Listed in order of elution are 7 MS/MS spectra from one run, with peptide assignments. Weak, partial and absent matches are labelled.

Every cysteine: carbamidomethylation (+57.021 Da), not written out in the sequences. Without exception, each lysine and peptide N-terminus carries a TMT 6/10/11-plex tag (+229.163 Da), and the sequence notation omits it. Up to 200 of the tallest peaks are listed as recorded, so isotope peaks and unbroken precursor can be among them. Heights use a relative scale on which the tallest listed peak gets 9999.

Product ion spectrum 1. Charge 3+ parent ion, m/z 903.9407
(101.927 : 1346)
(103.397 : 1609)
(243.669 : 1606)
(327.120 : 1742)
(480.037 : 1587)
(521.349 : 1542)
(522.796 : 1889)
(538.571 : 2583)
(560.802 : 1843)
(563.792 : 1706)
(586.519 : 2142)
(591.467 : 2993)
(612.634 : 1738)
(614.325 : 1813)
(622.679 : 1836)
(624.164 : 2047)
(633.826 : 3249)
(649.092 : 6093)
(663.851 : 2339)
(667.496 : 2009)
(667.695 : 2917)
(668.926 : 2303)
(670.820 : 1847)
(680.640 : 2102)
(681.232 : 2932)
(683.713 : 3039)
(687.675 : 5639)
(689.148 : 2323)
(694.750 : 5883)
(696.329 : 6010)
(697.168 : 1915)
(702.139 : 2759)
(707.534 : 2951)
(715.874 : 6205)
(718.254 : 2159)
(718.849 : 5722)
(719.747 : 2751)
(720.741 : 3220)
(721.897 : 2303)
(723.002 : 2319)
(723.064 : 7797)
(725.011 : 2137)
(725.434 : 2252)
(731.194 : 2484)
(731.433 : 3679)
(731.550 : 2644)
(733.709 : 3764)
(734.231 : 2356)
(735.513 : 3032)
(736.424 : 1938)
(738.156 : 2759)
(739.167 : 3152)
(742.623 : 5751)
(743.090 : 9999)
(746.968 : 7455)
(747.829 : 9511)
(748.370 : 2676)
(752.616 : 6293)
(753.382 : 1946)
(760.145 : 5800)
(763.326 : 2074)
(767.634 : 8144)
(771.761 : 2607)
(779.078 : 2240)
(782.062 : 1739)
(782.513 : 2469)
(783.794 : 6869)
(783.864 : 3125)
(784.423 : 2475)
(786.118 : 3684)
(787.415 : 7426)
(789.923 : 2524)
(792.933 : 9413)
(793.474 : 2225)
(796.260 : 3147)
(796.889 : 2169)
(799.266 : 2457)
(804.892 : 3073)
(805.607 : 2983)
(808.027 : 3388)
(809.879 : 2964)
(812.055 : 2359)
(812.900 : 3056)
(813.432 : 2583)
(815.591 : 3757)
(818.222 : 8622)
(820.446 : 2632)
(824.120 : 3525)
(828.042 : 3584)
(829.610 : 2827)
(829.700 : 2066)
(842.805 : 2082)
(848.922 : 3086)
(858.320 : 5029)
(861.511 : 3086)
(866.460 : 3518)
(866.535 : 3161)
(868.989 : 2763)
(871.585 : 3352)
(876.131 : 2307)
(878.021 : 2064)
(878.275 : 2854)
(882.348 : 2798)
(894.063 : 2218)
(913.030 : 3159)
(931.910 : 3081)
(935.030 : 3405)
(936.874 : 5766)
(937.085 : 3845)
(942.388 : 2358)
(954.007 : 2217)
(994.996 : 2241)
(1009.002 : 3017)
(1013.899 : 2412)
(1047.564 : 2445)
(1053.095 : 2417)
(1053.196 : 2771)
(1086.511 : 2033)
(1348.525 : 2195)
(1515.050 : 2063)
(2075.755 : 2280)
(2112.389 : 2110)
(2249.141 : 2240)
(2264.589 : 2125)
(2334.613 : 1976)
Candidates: unassigned

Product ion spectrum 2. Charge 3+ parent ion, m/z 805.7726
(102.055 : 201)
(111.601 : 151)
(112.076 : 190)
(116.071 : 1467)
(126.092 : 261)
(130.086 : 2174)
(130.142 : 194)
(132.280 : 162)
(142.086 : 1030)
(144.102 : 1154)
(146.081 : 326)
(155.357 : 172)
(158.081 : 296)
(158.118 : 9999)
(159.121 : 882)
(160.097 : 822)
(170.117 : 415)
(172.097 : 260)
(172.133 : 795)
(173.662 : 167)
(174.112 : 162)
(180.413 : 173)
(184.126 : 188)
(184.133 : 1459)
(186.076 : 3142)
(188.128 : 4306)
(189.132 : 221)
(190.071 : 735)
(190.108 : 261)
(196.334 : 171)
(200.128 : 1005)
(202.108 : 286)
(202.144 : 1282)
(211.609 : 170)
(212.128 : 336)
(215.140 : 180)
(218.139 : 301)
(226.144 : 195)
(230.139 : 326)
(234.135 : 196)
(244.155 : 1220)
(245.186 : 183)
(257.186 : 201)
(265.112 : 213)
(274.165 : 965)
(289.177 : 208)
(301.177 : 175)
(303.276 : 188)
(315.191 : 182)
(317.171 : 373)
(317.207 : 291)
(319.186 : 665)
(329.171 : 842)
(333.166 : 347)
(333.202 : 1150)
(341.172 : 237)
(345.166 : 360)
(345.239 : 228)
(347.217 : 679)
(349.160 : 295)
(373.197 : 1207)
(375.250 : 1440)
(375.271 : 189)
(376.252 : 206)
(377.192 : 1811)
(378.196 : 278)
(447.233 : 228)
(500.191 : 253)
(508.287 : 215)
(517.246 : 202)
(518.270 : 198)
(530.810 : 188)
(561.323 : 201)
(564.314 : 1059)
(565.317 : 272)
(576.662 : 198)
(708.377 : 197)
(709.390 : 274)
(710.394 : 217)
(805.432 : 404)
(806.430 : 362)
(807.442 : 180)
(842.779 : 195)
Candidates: unassigned

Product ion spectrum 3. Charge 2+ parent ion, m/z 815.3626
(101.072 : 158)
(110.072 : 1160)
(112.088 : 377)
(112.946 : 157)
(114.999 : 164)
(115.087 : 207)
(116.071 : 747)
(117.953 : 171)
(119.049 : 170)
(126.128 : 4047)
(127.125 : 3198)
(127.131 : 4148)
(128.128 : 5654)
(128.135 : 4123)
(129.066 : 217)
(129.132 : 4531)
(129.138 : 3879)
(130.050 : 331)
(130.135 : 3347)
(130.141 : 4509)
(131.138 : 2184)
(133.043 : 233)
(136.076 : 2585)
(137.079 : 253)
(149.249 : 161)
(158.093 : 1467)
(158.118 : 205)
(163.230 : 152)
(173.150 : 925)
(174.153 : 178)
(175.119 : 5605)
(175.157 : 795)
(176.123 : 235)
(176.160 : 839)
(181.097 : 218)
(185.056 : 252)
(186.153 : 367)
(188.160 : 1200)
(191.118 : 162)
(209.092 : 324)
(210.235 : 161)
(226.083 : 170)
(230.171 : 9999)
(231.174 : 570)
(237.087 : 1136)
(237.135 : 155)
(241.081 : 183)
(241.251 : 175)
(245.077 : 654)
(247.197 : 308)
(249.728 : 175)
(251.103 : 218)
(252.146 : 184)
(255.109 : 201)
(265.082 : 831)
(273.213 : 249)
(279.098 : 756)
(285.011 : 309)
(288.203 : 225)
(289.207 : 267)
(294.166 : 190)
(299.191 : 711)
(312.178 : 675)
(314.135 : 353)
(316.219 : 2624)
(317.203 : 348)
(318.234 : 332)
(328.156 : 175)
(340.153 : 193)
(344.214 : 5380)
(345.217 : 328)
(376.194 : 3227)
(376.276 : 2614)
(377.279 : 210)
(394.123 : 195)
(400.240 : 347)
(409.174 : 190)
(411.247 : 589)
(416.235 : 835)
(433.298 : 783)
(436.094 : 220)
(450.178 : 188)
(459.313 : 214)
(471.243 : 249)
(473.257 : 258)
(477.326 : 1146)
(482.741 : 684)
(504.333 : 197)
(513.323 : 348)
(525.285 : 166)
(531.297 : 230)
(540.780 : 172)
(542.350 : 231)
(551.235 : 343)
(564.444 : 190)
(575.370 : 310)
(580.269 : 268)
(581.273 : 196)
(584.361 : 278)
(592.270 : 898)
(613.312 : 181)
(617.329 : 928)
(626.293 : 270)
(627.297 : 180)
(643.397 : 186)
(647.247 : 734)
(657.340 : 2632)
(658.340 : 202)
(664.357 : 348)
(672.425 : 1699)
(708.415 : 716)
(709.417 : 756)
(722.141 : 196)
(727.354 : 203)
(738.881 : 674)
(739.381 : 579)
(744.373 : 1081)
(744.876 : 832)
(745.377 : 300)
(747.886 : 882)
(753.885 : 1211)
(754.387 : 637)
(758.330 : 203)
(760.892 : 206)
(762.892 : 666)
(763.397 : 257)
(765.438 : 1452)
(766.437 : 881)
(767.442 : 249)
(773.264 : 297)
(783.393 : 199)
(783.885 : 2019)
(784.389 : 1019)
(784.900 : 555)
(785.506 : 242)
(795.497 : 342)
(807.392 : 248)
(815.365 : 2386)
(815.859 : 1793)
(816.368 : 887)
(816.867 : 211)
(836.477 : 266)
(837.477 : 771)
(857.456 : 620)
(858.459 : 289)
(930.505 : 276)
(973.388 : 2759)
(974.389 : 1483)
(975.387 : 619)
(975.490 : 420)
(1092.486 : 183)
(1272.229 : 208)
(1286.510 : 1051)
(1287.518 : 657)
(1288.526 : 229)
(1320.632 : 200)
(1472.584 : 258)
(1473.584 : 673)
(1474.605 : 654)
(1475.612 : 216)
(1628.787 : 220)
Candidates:
* NPTDSLYCCDR (toss-up, 50%)
Labelled peaks: tag ion (230.171), reporter (128.128), y1 (175.119), b1 (344.214), reporter (129.132), reporter (130.141), reporter (127.131), reporter (128.135), reporter (126.128), reporter (129.138), reporter (130.135), reporter (127.125), y7 (973.388), b4 (657.340), a1 (316.219), immonium Y (136.076), p(2+) (815.365), reporter (131.138), p(2+)+i (815.859), y7+i (974.389), y1-NH3 (158.093), b5 (744.373), y10 (1286.510), p(2+)+2i (816.368), y10+i (1287.518), b6 (857.456), y7+2i (975.387), tag ion+i (231.174), immonium R-NH3 (112.088), internal PTD (314.135), b1+i (345.217), b5+i (745.377), y5 (773.264), b6+i (858.459), immonium Y+i (137.079), y1+i (176.123), immonium C(cam) (133.043), y10+2i (1288.526), internal CCD (436.094), p(2+)+3i (816.867), b4+i (658.340), y3 (450.178), b3-NH3 (525.285)

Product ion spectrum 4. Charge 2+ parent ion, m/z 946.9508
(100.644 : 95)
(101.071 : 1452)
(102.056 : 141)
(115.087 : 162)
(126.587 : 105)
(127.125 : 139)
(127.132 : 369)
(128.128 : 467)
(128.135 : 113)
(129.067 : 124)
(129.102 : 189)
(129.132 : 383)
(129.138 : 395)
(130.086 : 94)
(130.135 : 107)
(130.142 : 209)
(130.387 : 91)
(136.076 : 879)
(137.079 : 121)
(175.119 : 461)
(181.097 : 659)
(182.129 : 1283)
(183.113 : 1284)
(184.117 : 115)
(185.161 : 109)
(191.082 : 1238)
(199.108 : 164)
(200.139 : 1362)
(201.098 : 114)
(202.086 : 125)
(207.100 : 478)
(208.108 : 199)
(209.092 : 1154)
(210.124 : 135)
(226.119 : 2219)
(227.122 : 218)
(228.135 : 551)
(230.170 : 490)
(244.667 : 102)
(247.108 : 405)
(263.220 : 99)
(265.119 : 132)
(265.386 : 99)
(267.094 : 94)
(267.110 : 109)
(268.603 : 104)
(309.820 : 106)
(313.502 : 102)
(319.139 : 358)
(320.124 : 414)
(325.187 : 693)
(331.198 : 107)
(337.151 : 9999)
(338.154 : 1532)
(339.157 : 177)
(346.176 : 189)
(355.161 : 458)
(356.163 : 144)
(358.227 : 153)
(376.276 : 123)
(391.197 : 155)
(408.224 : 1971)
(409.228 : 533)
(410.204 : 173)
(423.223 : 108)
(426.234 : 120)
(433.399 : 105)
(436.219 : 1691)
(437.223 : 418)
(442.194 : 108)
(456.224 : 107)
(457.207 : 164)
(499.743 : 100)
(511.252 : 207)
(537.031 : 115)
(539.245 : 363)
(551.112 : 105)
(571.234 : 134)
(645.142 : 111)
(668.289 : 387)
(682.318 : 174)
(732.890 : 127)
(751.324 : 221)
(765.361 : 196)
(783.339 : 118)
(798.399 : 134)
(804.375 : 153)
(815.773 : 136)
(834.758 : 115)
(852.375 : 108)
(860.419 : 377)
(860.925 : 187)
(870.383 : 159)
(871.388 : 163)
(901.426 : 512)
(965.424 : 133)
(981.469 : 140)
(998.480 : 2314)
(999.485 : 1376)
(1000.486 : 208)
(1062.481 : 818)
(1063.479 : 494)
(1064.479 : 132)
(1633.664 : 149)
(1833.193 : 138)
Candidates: unidentified

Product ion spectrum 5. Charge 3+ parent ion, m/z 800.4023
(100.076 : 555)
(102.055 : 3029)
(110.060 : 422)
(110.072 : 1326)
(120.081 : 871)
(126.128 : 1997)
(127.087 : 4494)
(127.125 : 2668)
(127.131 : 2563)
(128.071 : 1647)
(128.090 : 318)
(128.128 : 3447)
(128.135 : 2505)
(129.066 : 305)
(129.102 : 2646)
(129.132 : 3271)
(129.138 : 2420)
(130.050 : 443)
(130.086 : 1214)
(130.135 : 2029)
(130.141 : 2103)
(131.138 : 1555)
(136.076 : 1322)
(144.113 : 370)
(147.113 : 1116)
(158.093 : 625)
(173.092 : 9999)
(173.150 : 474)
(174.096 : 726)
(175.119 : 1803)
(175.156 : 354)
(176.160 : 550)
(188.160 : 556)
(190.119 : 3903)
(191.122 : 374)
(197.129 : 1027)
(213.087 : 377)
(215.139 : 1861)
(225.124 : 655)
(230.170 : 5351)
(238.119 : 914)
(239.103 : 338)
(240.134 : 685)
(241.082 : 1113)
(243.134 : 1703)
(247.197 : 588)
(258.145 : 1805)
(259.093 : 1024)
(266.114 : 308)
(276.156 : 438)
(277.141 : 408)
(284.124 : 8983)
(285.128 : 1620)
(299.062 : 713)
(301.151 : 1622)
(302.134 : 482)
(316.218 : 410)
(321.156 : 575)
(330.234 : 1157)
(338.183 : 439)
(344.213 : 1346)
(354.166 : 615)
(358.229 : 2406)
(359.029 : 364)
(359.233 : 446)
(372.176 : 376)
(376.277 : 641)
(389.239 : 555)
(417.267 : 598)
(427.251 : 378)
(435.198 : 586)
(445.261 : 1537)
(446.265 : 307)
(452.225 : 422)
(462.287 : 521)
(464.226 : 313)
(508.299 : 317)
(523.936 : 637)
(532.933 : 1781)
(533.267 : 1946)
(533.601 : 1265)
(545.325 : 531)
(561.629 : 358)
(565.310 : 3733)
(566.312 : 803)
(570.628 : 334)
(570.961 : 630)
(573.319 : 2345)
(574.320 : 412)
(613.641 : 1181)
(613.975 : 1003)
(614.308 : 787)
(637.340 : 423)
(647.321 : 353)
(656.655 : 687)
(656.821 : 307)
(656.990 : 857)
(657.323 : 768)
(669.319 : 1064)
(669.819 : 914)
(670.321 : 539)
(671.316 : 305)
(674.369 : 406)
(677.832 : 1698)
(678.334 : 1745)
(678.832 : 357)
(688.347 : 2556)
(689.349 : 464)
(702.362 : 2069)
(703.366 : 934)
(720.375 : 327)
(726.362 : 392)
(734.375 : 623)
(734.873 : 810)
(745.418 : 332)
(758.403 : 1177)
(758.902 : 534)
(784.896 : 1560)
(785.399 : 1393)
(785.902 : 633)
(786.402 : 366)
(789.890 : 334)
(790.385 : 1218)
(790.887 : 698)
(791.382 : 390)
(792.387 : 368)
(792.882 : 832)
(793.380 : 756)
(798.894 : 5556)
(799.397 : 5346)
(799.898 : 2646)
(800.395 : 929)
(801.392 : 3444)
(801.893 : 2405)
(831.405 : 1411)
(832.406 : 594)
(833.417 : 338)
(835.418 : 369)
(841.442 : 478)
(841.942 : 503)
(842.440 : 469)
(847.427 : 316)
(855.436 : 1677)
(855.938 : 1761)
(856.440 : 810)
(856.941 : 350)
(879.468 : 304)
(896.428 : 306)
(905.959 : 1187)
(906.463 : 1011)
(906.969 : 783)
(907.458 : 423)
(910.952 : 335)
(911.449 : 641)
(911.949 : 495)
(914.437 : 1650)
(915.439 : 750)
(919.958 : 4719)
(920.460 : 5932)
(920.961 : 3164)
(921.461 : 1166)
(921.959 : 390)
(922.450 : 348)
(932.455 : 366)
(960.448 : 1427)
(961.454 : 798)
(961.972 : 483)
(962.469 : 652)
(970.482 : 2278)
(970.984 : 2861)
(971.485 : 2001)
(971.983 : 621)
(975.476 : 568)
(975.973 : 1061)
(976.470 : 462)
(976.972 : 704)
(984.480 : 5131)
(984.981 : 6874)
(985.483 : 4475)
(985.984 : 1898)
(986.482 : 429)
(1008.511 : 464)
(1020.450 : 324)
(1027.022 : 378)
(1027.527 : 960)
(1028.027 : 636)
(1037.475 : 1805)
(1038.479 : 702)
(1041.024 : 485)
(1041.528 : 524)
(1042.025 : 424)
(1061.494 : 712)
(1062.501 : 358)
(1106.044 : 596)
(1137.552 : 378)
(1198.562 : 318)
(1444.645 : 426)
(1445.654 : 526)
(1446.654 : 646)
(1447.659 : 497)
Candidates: unassigned
Some peaks fit a peptide that may have been co-isolated: NTQDFSDINYR, 2+, precursor 801.39. Ions: y1 (175.119), y2 (338.183), b2 (445.261), y3 (452.225), y4 (565.310), b3 (573.319), b4 (688.347), b5 (835.418), y7 (914.437), b6 (922.450), b7 (1037.475)

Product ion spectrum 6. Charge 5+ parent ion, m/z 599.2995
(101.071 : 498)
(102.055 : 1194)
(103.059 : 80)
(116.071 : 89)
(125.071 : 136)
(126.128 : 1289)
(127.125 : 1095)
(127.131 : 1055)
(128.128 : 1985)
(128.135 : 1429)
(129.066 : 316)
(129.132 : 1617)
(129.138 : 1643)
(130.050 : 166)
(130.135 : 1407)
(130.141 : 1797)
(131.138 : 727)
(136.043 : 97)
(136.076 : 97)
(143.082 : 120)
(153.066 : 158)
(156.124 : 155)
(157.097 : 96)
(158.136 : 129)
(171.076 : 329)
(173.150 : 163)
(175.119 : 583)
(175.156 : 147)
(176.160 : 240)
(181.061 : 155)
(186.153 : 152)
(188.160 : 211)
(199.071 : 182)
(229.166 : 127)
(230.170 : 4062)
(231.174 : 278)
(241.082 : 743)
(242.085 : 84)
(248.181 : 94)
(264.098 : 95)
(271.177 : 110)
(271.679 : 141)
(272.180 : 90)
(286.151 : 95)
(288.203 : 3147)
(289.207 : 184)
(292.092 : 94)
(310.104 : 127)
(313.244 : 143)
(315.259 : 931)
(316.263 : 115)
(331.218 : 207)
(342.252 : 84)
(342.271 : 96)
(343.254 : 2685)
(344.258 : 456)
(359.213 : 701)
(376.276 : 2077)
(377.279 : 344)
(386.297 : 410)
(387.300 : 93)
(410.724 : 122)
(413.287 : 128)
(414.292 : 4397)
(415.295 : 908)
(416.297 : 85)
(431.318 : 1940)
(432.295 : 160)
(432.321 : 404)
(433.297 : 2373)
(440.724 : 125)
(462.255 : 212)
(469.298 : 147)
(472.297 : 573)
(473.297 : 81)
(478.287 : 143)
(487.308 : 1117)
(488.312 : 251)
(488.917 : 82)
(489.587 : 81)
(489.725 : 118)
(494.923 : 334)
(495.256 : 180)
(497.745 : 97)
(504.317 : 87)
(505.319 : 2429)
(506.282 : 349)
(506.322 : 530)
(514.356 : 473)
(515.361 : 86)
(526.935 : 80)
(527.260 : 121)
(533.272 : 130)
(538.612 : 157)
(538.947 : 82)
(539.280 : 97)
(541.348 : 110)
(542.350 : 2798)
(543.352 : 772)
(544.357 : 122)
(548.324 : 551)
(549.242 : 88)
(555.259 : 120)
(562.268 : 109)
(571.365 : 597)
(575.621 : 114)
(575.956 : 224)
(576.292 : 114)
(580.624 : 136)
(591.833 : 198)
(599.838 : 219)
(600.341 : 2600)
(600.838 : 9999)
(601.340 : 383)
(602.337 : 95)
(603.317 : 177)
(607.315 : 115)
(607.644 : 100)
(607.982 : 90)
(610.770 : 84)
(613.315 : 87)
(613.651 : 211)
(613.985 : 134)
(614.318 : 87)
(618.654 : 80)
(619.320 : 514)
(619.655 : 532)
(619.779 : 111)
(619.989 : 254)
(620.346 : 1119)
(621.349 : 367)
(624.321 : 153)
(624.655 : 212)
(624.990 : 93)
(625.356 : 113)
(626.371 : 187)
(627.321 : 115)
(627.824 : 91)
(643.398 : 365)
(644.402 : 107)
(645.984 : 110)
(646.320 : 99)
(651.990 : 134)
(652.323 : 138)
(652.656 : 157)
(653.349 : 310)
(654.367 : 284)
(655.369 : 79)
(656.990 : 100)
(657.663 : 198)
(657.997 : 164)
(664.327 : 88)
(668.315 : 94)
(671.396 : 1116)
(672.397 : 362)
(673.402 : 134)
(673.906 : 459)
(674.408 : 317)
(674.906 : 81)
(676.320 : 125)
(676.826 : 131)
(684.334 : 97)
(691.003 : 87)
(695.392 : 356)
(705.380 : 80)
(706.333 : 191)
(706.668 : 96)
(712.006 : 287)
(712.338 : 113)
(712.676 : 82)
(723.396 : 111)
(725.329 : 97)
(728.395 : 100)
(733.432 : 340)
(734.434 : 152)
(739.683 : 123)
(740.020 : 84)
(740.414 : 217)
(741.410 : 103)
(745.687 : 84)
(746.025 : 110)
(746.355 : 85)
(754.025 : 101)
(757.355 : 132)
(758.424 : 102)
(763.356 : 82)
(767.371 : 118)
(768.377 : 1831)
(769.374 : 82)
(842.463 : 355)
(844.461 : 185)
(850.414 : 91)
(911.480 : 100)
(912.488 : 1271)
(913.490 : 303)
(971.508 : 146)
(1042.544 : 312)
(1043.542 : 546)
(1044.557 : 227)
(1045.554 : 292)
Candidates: no confident match

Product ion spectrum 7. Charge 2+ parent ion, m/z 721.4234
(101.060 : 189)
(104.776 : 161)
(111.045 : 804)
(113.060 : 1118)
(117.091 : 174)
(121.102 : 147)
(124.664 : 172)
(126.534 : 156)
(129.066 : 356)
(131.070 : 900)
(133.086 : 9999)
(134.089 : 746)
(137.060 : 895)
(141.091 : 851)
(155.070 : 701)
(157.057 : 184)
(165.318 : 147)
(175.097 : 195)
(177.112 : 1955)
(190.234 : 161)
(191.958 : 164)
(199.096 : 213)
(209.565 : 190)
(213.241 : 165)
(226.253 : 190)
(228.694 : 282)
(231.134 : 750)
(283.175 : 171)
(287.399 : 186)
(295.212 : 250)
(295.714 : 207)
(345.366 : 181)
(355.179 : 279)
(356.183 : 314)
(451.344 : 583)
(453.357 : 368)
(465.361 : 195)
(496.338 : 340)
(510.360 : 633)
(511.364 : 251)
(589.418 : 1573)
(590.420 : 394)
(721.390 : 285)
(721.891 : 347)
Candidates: no confident match

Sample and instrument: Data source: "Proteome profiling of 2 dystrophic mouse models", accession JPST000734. This one is from Mus musculus. Sample details: strain: C57BL/6 background; material: tibialis anterior muscle; health: mixed: healthy and Duchenne muscular dystrophy models; multiplexed genotypes: wild type, mdx, mdx52 (3 mice each); fraction: IEF fraction 23. Digested with trypsin. The peptide ions were fragmented by HCD; the mass spectrometer was Q Exactive.